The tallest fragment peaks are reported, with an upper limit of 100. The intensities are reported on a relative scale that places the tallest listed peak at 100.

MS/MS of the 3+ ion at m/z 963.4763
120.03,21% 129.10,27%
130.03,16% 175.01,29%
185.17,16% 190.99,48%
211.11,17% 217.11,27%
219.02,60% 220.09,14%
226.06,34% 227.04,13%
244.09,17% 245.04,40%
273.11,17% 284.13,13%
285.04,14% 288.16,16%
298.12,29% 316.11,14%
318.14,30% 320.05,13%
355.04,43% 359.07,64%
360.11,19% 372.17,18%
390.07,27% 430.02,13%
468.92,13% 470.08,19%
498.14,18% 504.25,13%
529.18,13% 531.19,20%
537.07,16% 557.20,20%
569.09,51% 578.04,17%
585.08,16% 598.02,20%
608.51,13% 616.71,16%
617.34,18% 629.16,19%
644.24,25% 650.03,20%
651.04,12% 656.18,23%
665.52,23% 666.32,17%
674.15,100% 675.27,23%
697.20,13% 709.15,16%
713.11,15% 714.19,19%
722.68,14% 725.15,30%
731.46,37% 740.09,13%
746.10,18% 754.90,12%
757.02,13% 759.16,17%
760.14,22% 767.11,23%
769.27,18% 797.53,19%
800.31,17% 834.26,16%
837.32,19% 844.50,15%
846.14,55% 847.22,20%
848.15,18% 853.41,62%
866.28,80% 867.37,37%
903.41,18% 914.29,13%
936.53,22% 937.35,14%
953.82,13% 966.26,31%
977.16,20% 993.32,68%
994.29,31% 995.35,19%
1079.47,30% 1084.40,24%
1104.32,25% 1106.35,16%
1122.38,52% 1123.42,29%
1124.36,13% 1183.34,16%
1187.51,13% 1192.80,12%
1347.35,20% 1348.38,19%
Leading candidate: AFVPISPEGWVPFNPQEFSDLNELR
Conf.: confident, 99%
Monoisotopic mass: 2887.4181 Da
Bond coverage: 14 of 24
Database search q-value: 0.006
Source protein: Membrane-associated protein Hem (Hem, P55162)
Ion assignments:
imm. F	120.03
y1	175.01
a2	190.99
b2	219.02
y2	288.16
b3	318.14
y4	531.19
y5	644.24
y11^2	674.15
b13^2	714.19
y12^2	731.46
y6	759.16
y7	846.14
y7 13C	847.22
y14^2	853.41
y8	993.32
y8 13C	994.29
b10	1084.40
y9	1122.38
y9 13C	1123.42
b11	1183.34
y11	1347.35
y11 13C	1348.38

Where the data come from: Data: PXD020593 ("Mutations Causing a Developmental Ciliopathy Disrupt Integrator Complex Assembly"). Species in the dataset: Drosophila melanogaster and Homo sapiens. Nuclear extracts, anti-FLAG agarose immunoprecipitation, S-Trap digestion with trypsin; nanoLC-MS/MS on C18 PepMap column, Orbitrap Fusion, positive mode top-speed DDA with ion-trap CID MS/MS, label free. Conditions of this sample: strain: S2. The peptides come from proteins digested with trypsin. Recorded on Orbitrap Fusion. The fragment scans are low resolution (about ±0.5 m/z).